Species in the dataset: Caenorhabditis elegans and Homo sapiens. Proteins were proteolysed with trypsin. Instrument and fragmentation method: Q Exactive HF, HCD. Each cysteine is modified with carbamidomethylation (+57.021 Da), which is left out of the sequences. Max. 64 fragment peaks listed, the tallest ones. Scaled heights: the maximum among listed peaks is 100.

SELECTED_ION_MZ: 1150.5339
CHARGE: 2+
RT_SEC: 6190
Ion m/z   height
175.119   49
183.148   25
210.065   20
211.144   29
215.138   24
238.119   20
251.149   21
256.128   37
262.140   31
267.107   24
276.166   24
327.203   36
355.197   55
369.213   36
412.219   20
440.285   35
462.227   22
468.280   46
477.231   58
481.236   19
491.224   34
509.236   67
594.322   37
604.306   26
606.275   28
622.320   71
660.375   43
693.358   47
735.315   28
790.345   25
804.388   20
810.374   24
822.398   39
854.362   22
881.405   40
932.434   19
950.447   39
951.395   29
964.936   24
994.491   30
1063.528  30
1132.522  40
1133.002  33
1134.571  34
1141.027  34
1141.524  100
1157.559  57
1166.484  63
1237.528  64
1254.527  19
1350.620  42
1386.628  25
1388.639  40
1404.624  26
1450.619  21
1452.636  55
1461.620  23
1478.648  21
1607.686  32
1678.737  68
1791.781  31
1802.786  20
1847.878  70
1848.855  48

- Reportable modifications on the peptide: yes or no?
  Modifications to report: none.

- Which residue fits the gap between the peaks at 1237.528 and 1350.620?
  Between the peaks lies a gap of 113.092, matching leucine or isoleucine (L/I), for which the residue mass is 113.084.

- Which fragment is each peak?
  a2 = 215.14; int HL = 251.15; y2 = 262.14; int EH = 267.11; y4 = 477.23; b4-H2O = 491.22; b4 = 509.24; a5 = 594.32; b5-H2O = 604.31; y5 = 606.28; b5 = 622.32; b6 = 693.36; y6 = 735.32; b7-H2O = 804.39; b7 = 822.40; b8-H2O = 932.43; b8 = 950.45; y8 = 951.40; y17²⁺ = 964.94; b9 = 1063.53; b10 = 1134.57; p-H2O²⁺ = 1141.52; y10 = 1166.48; y11 = 1237.53; y12 = 1350.62; y13-NH3 = 1461.62; y13 = 1478.65; y14 = 1607.69; y15 = 1678.74

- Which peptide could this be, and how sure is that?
  ELEHLAEQLASQTDEESQDK
Confidence in the match: 99%
Other contenders: none close

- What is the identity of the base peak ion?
  mz=1141.524; ion=p-H2O²⁺; description=the whole peptide after loss of water

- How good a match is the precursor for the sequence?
  Taking 1150.5299 as the calculated m/z, the error equals +3.5 ppm.

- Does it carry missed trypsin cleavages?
  Count: 0.